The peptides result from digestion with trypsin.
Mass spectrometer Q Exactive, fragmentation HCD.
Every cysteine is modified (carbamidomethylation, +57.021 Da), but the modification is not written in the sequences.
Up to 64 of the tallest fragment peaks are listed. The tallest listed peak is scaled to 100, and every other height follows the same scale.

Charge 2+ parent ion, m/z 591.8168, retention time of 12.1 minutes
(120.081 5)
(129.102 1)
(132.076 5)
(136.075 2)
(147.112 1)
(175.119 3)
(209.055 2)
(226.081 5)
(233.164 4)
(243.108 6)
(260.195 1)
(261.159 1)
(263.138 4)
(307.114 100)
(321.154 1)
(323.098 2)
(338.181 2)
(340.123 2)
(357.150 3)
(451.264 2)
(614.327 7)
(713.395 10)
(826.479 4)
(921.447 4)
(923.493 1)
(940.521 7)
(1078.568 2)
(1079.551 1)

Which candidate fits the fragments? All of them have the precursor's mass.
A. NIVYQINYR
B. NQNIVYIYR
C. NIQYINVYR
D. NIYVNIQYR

Candidate B. The number of matched b and y ions is 2 for A, 9 for B, 2 for C and 2 for D.

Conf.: 99%
Fragment matches: 713.395 y5 | 940.521 y7 | 614.327 y4 | 243.108 b2 | 226.081 b2-NH3 | 826.479 y6 | 357.150 b3 | 175.119 y1 | 338.181 y2 | 136.075 imm. Y | 340.123 b3-NH3 | 451.264 y3 | 321.154 y2-NH3 | 923.493 y7-NH3